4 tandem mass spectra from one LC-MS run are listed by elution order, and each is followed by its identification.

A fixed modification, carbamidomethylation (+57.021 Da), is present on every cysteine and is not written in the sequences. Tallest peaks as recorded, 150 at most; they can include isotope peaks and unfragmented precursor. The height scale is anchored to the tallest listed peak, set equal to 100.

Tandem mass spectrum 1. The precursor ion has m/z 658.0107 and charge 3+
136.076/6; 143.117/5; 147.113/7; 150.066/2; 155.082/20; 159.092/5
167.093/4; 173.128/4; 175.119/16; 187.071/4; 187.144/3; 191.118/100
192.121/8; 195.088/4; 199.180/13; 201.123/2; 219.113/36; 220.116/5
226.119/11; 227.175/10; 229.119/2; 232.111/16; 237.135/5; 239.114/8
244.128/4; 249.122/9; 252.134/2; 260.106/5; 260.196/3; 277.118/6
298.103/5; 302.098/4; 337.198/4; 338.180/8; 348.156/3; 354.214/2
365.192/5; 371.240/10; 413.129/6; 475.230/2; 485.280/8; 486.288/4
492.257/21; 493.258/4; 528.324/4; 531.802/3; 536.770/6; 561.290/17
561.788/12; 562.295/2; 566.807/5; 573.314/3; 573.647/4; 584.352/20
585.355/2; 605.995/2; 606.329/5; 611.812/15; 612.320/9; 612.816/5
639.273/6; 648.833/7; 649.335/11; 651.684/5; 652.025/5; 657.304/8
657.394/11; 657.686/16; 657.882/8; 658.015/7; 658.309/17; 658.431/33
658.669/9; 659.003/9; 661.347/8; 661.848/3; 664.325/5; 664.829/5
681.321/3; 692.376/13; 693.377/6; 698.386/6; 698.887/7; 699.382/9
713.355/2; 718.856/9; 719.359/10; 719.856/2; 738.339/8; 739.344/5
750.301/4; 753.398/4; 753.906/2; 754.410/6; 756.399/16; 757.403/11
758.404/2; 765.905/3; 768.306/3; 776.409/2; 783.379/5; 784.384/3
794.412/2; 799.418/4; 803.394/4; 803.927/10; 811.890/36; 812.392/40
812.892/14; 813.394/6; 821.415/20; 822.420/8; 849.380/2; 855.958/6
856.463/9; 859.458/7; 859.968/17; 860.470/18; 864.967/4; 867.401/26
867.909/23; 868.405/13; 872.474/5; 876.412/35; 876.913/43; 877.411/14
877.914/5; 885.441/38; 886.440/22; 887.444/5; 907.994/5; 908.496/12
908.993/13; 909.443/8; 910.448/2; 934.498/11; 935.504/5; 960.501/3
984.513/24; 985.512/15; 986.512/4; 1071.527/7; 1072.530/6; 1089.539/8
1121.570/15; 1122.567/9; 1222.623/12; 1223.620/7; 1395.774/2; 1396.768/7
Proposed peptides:
1. GLGHTGGTLDKLESIPGYR selected as M+1 [0.90]
Modified residues: none
Chemical formula: C86H139N25O28
Theoretical neutral mass: 1970.0221 Da
Share of listed intensity explained: 15%
Residues whose order the peaks leave open: G1-H4, G6-T8, S14-I15, P16-G17
Peak annotations:
* 492.257 = y4+
* 821.415 = y7+
* 657.686 = precursor+++
* 175.119 = y1+
* 692.376 = y6+
* 934.498 = y8+
* 803.927 = y15++
* 822.420 = y7+ isotope
* 909.443 = b10+
* 338.180 = y2+
* 658.015 = precursor+++ isotope
* 136.076 = immonium Y
* 693.377 = y6+ isotope
* 143.117 = a2+
* 365.192 = b4+
* 652.025 = precursor-H2O+++ isotope
* 651.684 = precursor-H2O+++
* 935.504 = y8+ isotope
* 566.807 = b12-H2O++
* 803.394 = y7-H2O+
* 493.258 = y4+ isotope
* 753.398 = y14++
* 337.198 = a4+
* 681.321 = b8+
* 531.802 = y9++
* 794.412 = b9+
* 475.230 = y4-NH3+
* 753.906 = y14++ isotope
* 776.409 = b9-H2O+
* 910.448 = b10+ isotope

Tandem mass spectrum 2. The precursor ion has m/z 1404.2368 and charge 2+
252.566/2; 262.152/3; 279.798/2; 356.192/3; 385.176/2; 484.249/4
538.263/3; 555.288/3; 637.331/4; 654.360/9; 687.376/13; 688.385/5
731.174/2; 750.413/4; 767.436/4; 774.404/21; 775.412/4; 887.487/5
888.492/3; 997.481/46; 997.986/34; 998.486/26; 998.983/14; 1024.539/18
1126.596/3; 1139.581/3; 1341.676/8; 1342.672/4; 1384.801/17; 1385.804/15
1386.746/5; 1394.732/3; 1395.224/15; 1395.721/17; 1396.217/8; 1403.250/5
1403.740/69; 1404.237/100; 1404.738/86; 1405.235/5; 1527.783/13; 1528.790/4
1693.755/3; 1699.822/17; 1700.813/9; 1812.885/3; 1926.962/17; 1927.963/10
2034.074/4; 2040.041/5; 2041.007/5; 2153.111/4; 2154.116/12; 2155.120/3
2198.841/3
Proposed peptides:
1. GIQNAAVLLNLGDSVTTDHISPAGSISR selected as M+1 [0.99]
Modified residues: none
Chemical formula: C119H200N36O42
Theoretical neutral mass: 2805.4621 Da
Share of listed intensity explained: 74%
Residues whose order the peaks leave open: G1-A5, G12-D13, S14-V15, P22-I26, S27-R28
Peak annotations:
* 1404.237 = precursor++ isotope
* 1404.738 = precursor++ 2nd isotope
* 1403.740 = precursor++
* 774.404 = y8+
* 1024.539 = y10+
* 1699.822 = y17+
* 1395.721 = precursor-NH3++ isotope
* 1926.962 = y19+
* 1395.224 = precursor-NH3++
* 1527.783 = y15+
* 687.376 = y7+
* 2154.116 = y21+ isotope
* 1927.963 = y19+ isotope
* 654.360 = b7+
* 1700.813 = y17+ isotope
* 1396.217 = precursor-NH3++ 2nd isotope
* 1341.676 = y13+
* 2040.041 = y20+
* 688.385 = y7+ isotope
* 887.487 = y9+
* 1405.235 = precursor++ 3rd isotope
* 775.412 = y8+ isotope
* 767.436 = b8+
* 1342.672 = y13+ isotope
* 2153.111 = y21+
* 1528.790 = y15+ isotope
* 637.331 = b7-NH3+
* 484.249 = b5+
* 750.413 = b8-NH3+
* 356.192 = internal IQN
* 1139.581 = y11+
* 1394.732 = precursor-H2O++
* 538.263 = b6-NH3+
* 1126.596 = y22++
* 2155.120 = y21+ 2nd isotope
* 262.152 = y2+
* 1812.885 = y18+
* 555.288 = b6+
* 888.492 = y9+ isotope

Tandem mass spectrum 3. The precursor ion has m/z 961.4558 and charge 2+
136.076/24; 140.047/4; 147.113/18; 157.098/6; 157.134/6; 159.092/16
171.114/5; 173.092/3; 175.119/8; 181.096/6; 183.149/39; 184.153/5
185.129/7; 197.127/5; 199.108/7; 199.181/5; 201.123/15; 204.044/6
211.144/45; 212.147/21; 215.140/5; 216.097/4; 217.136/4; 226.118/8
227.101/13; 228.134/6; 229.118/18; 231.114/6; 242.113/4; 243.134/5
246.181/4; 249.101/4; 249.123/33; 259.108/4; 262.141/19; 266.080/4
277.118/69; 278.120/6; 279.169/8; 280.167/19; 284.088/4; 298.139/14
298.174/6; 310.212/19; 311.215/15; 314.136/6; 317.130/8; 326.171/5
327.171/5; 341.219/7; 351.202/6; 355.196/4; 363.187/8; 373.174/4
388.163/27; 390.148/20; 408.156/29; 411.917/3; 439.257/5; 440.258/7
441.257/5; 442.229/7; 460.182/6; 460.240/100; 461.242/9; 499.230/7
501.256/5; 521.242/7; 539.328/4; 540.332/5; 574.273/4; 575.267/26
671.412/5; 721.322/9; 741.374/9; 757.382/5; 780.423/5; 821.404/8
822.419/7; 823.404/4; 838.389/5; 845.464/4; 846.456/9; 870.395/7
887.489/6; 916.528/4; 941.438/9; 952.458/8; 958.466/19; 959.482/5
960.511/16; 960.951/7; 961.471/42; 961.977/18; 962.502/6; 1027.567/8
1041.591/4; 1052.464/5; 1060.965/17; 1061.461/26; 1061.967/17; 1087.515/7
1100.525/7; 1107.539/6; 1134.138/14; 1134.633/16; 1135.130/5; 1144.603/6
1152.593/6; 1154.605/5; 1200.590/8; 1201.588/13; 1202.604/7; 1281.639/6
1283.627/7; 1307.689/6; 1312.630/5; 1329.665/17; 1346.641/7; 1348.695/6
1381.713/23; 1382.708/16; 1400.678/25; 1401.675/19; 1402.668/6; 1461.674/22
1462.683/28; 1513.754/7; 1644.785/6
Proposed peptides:
1. EFMLAEIEHFVDPTDK selected as M+1 [0.98]
Modified residues: none
Chemical formula: C87H129N19O28S
Theoretical neutral mass: 1919.8975 Da
Share of listed intensity explained: 42%
Residues whose order the peaks leave open: E1-F2, A5-E6, F10-V11
Peak annotations:
* 460.240 = y4+
* 277.118 = b2+
* 249.123 = a2+
* 408.156 = b3+
* 1462.683 = b12+ isotope
* 575.267 = y5+
* 1400.678 = y12+
* 1461.674 = b12+
* 390.148 = b3-H2O+
* 1401.675 = y12+ isotope
* 262.141 = y2+
* 958.466 = y8+
* 147.113 = y1+
* 1201.588 = y10+ isotope
* 461.242 = y4+ isotope
* 721.322 = b6+
* 941.438 = y8-NH3+
* 821.404 = y7+
* 363.187 = y3+
* 1200.590 = y10+
* 960.951 = precursor++
* 442.229 = y4-H2O+
* 185.129 = internal LA
* 199.108 = internal PT
* 1513.754 = y13+
* 521.242 = b4+
* 1087.515 = y9+
* 1346.641 = b11+
* 499.230 = internal HFVD
* 181.096 = internal PT-H2O
* 157.134 = internal LA-CO
* 1402.668 = y12+ 2nd isotope
* 314.136 = internal DPT
* 278.120 = b2+ isotope
* 1644.785 = y14+
* 171.114 = internal PT-CO
* 757.382 = y13++
* 243.134 = internal EI
* 215.140 = internal EI-CO
* 259.108 = b2-H2O+
* 574.273 = b5-H2O+

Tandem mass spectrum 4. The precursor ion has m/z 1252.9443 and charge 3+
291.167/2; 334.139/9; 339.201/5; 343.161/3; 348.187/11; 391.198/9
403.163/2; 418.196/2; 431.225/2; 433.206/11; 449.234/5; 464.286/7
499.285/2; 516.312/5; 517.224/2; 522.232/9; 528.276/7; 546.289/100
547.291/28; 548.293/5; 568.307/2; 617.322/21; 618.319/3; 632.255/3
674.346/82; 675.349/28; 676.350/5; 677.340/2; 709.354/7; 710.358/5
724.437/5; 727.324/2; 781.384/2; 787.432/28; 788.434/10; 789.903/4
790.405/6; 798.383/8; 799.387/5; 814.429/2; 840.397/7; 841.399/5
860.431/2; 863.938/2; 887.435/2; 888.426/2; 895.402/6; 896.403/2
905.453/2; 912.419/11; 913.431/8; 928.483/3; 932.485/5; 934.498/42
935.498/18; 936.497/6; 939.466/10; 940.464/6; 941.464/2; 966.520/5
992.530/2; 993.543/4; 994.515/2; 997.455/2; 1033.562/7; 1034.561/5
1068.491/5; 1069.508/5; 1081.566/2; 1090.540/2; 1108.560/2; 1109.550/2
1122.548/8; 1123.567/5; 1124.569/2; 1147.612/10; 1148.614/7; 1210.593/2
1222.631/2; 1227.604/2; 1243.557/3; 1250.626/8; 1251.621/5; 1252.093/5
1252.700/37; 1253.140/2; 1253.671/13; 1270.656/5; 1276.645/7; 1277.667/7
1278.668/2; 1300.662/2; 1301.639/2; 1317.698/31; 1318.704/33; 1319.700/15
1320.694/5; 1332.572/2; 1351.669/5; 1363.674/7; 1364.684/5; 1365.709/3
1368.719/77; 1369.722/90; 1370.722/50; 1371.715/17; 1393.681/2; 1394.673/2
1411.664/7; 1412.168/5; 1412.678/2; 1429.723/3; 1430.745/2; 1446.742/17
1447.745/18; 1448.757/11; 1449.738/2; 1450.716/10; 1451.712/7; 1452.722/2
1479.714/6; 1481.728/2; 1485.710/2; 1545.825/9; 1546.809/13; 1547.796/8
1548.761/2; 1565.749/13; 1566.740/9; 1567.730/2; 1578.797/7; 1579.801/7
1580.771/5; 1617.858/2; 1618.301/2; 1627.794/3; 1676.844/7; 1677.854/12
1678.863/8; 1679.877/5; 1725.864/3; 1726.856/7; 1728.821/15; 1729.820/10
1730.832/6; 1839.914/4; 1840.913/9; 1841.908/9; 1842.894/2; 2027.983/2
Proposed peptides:
1. DKFPYFNPIQTQVFSTLYDSSENVFIGAPTGSGK selected as M+2 [0.98]
Modified residues: none
Chemical formula: C173H252N40O54
Theoretical neutral mass: 3753.8203 Da
Share of listed intensity explained: 47%
Residues whose order the peaks leave open: D1-F3, P4-F6, P8-I9, S15-L17, S32-K34
Peak annotations:
* 546.289 = y6+
* 674.346 = y8+
* 934.498 = y10+
* 675.349 = y8+ isotope
* 547.291 = y6+ isotope
* 787.432 = y9+
* 617.322 = y7+
* 935.498 = y10+ isotope
* 1728.821 = y17+
* 1565.749 = y16+
* 348.187 = y4+
* 912.419 = b7+
* 788.434 = y9+ isotope
* 1147.612 = y12+
* 1450.716 = y15+
* 1729.820 = y17+ isotope
* 1566.740 = y16+ isotope
* 522.232 = internal PYFN
* 391.198 = b3+
* 913.431 = b7+ isotope
* 798.383 = b6+
* 1122.548 = b9+
* 1250.626 = b10+
* 528.276 = y6-H2O+
* 1363.674 = y14+
* 1578.797 = b13+
* 1033.562 = y11+
* 1451.712 = y15+ isotope
* 1726.856 = b14+ isotope
* 1148.614 = y12+ isotope
* 1276.645 = y13+
* 1579.801 = b13+ isotope
* 1730.832 = y17+ 2nd isotope
* 790.405 = b13++ isotope
* 936.497 = y10+ 2nd isotope
* 1479.714 = b12+
* 895.402 = b7-NH3+
* 449.234 = y5+
* 1034.561 = y11+ isotope
* 548.293 = y6+ 2nd isotope
* 339.201 = internal PIQ
* 676.350 = y8+ 2nd isotope
* 1251.621 = b10+ isotope
* 1364.684 = y14+ isotope
* 1351.669 = b11+
* 799.387 = b6+ isotope
* 789.903 = b13++
* 343.161 = internal ENV
* 1725.864 = b14+
* 568.307 = internal PIQTQ
* 896.403 = b7-NH3+ isotope
* 1452.722 = y15+ 2nd isotope
* 431.225 = y5-H2O+
* 291.167 = y3+
* 781.384 = b13-NH3++
* 1222.631 = a10+

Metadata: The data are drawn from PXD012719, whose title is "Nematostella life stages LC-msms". Species: Nematostella vectensis. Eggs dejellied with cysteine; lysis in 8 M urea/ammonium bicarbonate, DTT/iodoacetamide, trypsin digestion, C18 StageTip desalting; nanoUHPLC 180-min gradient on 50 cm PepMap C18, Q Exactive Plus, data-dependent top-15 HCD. The peptides come from proteins digested with trypsin. Fragmentation | HCD.